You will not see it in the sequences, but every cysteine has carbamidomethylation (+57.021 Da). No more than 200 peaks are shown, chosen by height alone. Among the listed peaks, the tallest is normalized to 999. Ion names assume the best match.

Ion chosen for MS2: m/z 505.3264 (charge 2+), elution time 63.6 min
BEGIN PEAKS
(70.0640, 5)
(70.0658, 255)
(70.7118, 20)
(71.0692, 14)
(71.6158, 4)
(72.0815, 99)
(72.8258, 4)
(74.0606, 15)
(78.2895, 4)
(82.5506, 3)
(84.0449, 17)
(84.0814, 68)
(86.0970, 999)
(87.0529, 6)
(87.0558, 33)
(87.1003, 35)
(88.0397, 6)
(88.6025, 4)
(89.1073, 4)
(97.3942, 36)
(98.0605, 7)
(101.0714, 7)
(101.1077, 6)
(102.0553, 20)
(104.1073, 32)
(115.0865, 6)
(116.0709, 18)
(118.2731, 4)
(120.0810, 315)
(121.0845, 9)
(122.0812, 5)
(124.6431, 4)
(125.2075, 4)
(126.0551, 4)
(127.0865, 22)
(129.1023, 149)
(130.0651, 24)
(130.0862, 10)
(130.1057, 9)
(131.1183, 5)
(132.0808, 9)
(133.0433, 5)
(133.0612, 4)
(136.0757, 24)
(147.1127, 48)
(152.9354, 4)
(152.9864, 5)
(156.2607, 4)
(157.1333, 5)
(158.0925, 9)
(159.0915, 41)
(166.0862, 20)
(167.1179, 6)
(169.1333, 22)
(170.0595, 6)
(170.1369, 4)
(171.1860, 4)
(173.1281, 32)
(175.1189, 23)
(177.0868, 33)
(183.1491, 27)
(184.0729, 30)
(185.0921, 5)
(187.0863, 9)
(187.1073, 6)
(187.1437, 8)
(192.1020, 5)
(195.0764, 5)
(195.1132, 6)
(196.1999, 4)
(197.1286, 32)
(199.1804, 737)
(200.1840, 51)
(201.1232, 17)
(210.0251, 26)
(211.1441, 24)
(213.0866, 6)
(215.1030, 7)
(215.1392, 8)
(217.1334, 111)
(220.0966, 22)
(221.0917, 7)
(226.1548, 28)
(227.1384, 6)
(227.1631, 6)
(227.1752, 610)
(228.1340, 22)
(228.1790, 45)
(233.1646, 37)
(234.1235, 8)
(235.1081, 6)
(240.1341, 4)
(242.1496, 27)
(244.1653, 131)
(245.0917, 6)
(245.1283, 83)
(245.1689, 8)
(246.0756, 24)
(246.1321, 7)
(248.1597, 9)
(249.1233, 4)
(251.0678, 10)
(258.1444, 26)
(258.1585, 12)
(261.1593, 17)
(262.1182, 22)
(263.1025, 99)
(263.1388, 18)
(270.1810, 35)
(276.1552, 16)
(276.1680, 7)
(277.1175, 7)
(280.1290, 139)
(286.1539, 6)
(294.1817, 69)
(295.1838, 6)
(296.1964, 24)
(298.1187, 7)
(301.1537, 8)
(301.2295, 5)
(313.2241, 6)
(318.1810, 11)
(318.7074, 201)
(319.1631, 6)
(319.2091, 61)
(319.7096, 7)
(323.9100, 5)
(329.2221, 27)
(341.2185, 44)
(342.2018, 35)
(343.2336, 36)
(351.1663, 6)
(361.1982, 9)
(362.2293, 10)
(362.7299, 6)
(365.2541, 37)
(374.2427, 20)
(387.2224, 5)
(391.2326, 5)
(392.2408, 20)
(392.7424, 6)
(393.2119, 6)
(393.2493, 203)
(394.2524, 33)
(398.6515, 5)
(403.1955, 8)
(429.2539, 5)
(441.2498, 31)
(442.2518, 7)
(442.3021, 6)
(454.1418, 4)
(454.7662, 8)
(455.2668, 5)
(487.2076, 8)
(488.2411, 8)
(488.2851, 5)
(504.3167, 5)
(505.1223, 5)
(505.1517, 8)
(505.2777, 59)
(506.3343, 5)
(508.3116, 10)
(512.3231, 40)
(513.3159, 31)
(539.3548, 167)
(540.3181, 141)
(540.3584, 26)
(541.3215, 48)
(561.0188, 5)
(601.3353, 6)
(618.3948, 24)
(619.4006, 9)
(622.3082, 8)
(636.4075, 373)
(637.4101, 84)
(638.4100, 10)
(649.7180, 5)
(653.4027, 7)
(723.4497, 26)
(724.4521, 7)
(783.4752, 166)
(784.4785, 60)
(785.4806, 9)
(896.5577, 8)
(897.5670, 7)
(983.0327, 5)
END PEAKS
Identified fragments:
m/z 147.1127: y1
m/z 244.1653: y2
m/z 343.2336: y3
m/z 442.3021: y4
m/z 539.3548: y5
m/z 270.1810: y5^2
m/z 636.4075: y6
m/z 318.7074: y6^2
m/z 783.4752: y7
m/z 392.2408: y7^2
m/z 896.5577: y8
m/z 227.1752: b2
m/z 374.2427: b3
m/z 129.1023: y1-H2O
m/z 130.0862: y1-NH3
m/z 226.1548: y2-H2O
m/z 227.1384: y2-NH3
m/z 199.1804: a2
m/z 167.1179: internal-PP-CO
m/z 169.1333: internal-PV-CO
m/z 195.1132: internal-PP
m/z 197.1286: internal-PV
m/z 217.1334: internal-FP-CO
m/z 233.1646: internal-LF-CO
m/z 245.1283: internal-FP
m/z 261.1593: internal-LF
m/z 294.1817: internal-PPV
m/z 296.1964: internal-PVV
m/z 393.2493: internal-PPVV
m/z 441.2498: internal-FPPV
m/z 455.2668: internal-LFPP
m/z 70.0658: P immonium
m/z 72.0815: V immonium
m/z 84.0814: K-NH3 immonium
m/z 86.0970: L/I immonium
m/z 101.1077: K immonium
m/z 120.0810: F immonium
m/z 71.0692: P immonium+i
m/z 87.1003: L/I immonium+i
m/z 121.0845: F immonium+i
m/z 130.1057: y1-H2O+i
m/z 170.1369: internal-PV-CO+i
m/z 200.1840: a2+i
m/z 228.1790: b2+i
m/z 245.1689: y2+i
m/z 246.1321: internal-FP+i
m/z 295.1838: internal-PPV+i
m/z 319.2091: y6^2+i
m/z 319.7096: y6^2+2i
m/z 392.7424: y7^2+i
m/z 394.2524: internal-PPVV+i
m/z 442.2518: internal-FPPV+i
m/z 540.3584: y5+i
m/z 637.4101: y6+i
m/z 638.4100: y6+2i
m/z 784.4785: y7+i
m/z 785.4806: y7+2i
m/z 897.5670: y8+i
Best candidate: ILFPPVVPK, 99%
Calculated mass: 1008.6372 Da
Share of listed intensity explained: 74%
Cleavages seen: 8 of 8
Protein: phosphoglycerate mutase (2,3-diphosphoglycerate-independent) (PLOB_00025406, A0ABN8NUB7)
Protein positions: 308-316
Taxon: Porites lobata
Order not fixed by the main ion series: none

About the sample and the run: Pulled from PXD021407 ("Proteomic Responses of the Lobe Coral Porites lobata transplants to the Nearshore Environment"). Origin (species): Porites lobata. The sample: material: coral fragment; extract: host S9 post-mitochondrial protein fraction, tryptic digest. Proteins were proteolysed with trypsin. MS2 spectra: HCD, acquired on Q Exactive.